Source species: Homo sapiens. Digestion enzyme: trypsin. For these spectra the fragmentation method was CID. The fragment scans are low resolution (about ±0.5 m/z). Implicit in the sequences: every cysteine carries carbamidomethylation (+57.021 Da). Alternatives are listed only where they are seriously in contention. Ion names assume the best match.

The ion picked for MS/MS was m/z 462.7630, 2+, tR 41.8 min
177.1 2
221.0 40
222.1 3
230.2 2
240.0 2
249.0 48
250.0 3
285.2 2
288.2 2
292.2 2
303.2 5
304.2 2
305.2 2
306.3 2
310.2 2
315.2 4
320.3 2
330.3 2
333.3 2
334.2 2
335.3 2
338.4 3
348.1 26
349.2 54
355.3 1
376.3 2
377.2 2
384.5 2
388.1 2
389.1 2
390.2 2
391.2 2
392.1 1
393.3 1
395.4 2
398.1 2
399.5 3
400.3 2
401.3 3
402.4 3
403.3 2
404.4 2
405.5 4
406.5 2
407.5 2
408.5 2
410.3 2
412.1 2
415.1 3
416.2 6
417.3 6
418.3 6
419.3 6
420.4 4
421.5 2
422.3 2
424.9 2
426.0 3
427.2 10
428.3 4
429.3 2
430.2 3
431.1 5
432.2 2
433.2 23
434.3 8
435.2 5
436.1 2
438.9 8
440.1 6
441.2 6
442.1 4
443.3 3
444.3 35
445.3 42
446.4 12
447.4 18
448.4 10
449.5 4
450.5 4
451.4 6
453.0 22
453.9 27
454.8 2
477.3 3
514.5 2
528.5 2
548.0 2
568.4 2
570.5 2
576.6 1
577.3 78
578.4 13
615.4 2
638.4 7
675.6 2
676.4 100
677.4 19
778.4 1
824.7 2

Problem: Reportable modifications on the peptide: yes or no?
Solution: Negative.

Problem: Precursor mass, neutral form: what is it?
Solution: From (m/z − 1.00728) × 2 we get 923.511 Da.

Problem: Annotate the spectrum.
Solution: 310.2 y2+ +YK, 577.3 y5+ +PGL, 676.4 y6+ +V, 249.0 b2+ +TF, 348.1 b3+ +V, 445.3 b4+ +P, 292.2 y2-H2O+, 330.3 b3-H2O+, 427.2 b4-H2O+, 221.0 a2+, 453.9 precursor-H2O++, 428.3 b4-H2O+ isotope, 446.4 b4+ isotope, 578.4 y5+ isotope, 677.4 y6+ isotope

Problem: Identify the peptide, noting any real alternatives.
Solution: TFVPGLYK (prob. 98%)